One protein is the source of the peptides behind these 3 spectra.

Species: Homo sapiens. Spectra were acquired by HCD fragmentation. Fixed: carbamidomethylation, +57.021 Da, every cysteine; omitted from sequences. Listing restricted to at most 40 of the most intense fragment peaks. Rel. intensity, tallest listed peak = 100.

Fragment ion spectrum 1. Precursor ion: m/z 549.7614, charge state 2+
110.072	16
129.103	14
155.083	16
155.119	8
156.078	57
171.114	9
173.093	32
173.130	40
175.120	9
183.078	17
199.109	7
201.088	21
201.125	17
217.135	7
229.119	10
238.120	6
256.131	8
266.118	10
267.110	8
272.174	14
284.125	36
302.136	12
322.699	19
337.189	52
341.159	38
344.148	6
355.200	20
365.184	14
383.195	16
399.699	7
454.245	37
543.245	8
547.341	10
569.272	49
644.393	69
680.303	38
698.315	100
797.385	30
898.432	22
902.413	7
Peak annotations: 110.07 = imm(H), 156.08 = y1, 171.11 = internal-LG, 173.09 = a2, 173.13 = internal-TV-CO, 183.08 = b2-H2O, 201.09 = b2, 201.13 = internal-TV, 229.12 = internal-VE, 267.11 = y2-NH3, 284.13 = b3-H2O, 302.14 = b3, 341.16 = y3, 344.15 = internal-VED, 383.20 = b4-H2O, 454.25 = y4, 569.27 = y5, 680.30 = y6-H2O, 698.32 = y6, 797.39 = y7, 898.43 = y8
Match: EATVEDLGQH [near certain, 99%]

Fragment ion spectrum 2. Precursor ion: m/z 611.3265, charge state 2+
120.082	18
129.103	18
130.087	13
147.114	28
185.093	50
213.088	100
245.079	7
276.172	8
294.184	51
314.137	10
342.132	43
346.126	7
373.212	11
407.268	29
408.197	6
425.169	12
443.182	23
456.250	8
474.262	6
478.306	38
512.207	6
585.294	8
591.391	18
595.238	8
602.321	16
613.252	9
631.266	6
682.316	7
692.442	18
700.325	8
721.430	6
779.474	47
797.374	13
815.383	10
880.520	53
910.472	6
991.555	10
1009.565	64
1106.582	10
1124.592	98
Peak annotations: 120.08 = imm(F), 129.10 = y1-H2O, 130.09 = y1-NH3, 147.11 = y1, 185.09 = a2, 213.09 = b2, 245.08 = internal-DE, 276.17 = y2-H2O, 294.18 = y2, 314.14 = a3, 342.13 = b3, 346.13 = internal-DET, 373.21 = internal-STIA, 407.27 = y3, 425.17 = b4-H2O, 443.18 = b4, 478.31 = y4, 512.21 = b5-H2O, 591.39 = y5, 602.32 = parent-H2O^2, 613.25 = b6-H2O, 631.27 = b6, 692.44 = y6, 779.47 = y7, 797.37 = b8-H2O, 815.38 = b8, 880.52 = y8, 991.56 = y9-H2O, 1009.57 = y9, 1106.58 = y10-H2O, 1124.59 = y10
Match: PDETSTIALFK [near certain, 99%]

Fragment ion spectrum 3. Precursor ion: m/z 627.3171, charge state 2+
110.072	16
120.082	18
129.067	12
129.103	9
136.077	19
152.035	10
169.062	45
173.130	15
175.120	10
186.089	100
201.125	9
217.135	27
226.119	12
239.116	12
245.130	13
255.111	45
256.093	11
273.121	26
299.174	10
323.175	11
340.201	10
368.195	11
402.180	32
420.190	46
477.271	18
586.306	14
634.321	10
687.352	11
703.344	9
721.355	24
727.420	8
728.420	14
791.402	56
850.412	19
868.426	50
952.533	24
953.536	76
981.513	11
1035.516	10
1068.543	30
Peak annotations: 110.07 = imm(H), 120.08 = imm(F), 136.08 = imm(Y), 169.06 = b2-NH3, 173.13 = internal-SI-CO, 186.09 = b2, 201.13 = internal-SI, 239.12 = internal-HT, 255.11 = b3-H2O, 256.09 = b3-NH3, 273.12 = b3, 368.20 = b4-H2O, 402.18 = y3-H2O, 420.19 = y3, 634.32 = y5, 703.34 = b7-H2O, 721.36 = b7, 850.41 = y7-H2O, 868.43 = y7, 981.51 = y8, 1068.54 = y9
Match: GQSIFSTIHTY [near certain, 99%]

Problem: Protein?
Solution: Dedicator of cytokinesis protein 5 (DOCK5, Q9H7D0).